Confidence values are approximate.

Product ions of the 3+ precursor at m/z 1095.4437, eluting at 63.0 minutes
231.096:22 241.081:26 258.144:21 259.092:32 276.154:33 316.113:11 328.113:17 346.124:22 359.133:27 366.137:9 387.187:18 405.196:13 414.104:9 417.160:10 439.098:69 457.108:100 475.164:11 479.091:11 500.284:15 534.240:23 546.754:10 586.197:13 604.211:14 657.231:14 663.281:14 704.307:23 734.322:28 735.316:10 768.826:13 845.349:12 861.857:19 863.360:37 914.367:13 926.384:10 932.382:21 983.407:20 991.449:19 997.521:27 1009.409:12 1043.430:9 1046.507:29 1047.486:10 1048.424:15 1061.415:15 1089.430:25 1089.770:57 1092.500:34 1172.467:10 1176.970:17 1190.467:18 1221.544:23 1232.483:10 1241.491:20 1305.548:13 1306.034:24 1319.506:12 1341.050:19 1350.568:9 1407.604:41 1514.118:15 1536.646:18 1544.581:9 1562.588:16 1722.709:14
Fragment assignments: [(231.096, "a2"), (241.081, "b2-H2O"), (258.144, "y2-H2O"), (259.092, "b2"), (276.154, "y2"), (316.113, "EEG internal"), (328.113, "b3-H2O"), (346.124, "b3"), (387.187, "y3-H2O"), (405.196, "y3"), (417.160, "SEEA internal"), (475.164, "b4"), (534.240, "y4"), (546.754, "y9++"), (586.197, "b5-H2O"), (604.211, "b5"), (657.231, "b6-H2O"), (663.281, "y5"), (704.307, "y12++"), (734.322, "y6"), (768.826, "y13++"), (845.349, "y7-H2O"), (861.857, "y15++"), (863.360, "y7"), (914.367, "b8-H2O"), (926.384, "y16++"), (932.382, "b8"), (983.407, "y18++"), (991.449, "y8"), (1009.409, "y27+++"), (1061.415, "b9"), (1089.430, "p-H2O+++"), (1089.770, "p-NH3+++"), (1092.500, "y9"), (1172.467, "b10-H2O"), (1176.970, "y21++"), (1190.467, "b10"), (1221.544, "y10"), (1232.483, "y22-H2O++"), (1241.491, "y22++"), (1305.548, "y23++"), (1319.506, "b11"), (1341.050, "y24++"), (1407.604, "y12"), (1536.646, "y13"), (1544.581, "b14-H2O"), (1562.588, "b14"), (1722.709, "y15")]
Rank 1: EESEEAKEEEEGGEGEEGEETKEAEEEEK
ID confidence: high, 99%
Modified residues: none; Formula: C129H198N32O68; Theoretical neutral mass: 3283.3019 Da; Mass error: +2.2 ppm; Matched intensity: 70%; Cleavages seen: 23 of 28; Species: Macaca mulatta; Neutral mass: 3283.309 Da; Residues the ladder does not order: G15-E16, G18-E19, E28-K29

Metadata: Organisms in this study: Macaca mulatta and Rattus norvegicus. Recorded for this sample: material: dorsolateral prefrontal cortex; time: 19.5 years of age; age group: aged, low tau phosphorylation; extract: heat-stable fraction, TiO2 phosphopeptide enrichment. Digestion: trypsin. The measurements were made on Q Exactive.